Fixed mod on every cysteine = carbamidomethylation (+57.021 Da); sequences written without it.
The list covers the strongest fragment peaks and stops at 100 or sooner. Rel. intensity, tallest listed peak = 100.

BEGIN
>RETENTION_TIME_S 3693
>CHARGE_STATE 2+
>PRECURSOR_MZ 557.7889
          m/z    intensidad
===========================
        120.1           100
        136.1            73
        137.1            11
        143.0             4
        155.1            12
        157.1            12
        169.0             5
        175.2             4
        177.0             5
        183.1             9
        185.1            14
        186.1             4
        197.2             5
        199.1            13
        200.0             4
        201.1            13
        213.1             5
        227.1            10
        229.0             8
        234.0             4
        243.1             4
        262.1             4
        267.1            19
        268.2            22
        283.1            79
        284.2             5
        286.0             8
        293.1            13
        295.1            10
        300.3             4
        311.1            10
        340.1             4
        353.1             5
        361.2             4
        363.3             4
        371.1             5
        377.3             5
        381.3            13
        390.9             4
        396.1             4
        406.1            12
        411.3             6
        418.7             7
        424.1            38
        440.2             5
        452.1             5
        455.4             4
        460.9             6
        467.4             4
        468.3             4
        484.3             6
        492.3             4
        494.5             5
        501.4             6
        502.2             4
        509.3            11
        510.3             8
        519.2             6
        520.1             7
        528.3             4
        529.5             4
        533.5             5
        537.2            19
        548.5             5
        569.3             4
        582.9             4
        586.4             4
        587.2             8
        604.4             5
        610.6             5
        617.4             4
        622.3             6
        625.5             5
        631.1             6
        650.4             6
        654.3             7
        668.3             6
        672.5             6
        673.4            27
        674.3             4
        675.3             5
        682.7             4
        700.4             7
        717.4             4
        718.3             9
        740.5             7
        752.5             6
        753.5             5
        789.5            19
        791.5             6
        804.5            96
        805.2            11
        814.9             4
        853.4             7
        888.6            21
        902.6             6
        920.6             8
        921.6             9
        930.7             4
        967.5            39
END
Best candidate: FYMYEILK[+8.0142] [65%] or FYMYELLK[+8.0142] [35%]
Fragment matches (top candidate):
136.1: immonium Y
155.1: y1
268.2: y2
283.1: a2
293.1: b2-H2O
311.1: b2
363.3: y3-H2O
381.3: y3
424.1: b3-H2O
492.3: y4-H2O
510.3: y4
587.2: b4-H2O
673.4: y5
674.3: y5 iso1
804.5: y6
967.5: y7

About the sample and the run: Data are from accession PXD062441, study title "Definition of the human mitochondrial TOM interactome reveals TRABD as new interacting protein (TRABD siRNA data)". This one is from Homo sapiens. Experimental condition: strain: HEK293 Flp-In T-REx; material: whole cell lysate; medium: SILAC DMEM high glucose with 10% dialyzed FBS; time: 72 h after siRNA transfection; silac mix: TRABD siRNA versus non-targeting siRNA. Cleaved with trypsin. The peptide ions were fragmented by HCD; the mass spectrometer was Orbitrap Ascend. MS2 resolution: low (0.5 m/z tolerance).